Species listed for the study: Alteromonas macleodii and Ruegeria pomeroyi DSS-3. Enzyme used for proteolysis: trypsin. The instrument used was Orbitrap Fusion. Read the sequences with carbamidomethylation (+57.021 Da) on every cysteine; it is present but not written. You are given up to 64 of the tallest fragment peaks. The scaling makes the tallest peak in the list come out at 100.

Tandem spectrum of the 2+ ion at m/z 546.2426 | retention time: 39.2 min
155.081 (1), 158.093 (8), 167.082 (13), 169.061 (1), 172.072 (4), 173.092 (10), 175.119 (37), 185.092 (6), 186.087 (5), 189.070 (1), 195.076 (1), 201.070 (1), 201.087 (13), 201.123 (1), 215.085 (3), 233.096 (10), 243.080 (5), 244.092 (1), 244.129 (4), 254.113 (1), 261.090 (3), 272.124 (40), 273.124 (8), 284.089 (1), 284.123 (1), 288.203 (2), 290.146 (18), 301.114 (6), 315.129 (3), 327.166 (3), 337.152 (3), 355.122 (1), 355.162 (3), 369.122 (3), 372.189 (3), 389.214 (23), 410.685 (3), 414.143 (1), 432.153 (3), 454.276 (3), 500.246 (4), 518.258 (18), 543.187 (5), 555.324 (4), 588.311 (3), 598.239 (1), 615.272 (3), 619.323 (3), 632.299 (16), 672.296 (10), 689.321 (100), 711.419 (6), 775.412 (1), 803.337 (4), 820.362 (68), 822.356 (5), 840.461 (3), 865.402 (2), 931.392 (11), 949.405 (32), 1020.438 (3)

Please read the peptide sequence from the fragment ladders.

Precursor neutral mass is 1090.471 Da (m/z 546.2426, charge state 2+).

Series: y; read from: C-terminus; start: water plus a proton (19.018):
y1 175.119: +156.101 = R
y2 290.146: +115.027 = D
y3 389.214: +99.068 = V
y4 518.258: +129.044 = E
y5 632.299: +114.041 = N
y6 689.321: +57.022 = G
y7 820.362: +131.041 = M
y8 949.405: +129.043 = E
y9 1020.438: +71.033 = A
Remaining mass between the last y ion and MH+: 71.04 = A

Assigned peptide AAEMGNEVDR, theoretical mass 1090.471 Da.

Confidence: confident, 99%
Peak annotations:
158.093	y1-NH3+
172.072	int(GN)
173.092	int(AE-CO)
175.119	y1+
189.070	int(MG)
201.087	int(AE)
233.096	int(EM-CO)
243.080	int(EM-H2O)
244.092	int(NE)
244.129	a3+
254.113	b3-H2O+
261.090	int(EM)
272.124	b3+
290.146	y2+
301.114	int(GNE)
372.189	y3-NH3+
389.214	y3+
410.685	y7++
432.153	int(EMGN)
500.246	y4-H2O+
518.258	y4+
615.272	y5-NH3+
632.299	y5+
672.296	y6-NH3+
689.321	y6+
803.337	y7-NH3+
820.362	y7+
931.392	y8-H2O+
949.405	y8+
1020.438	y9+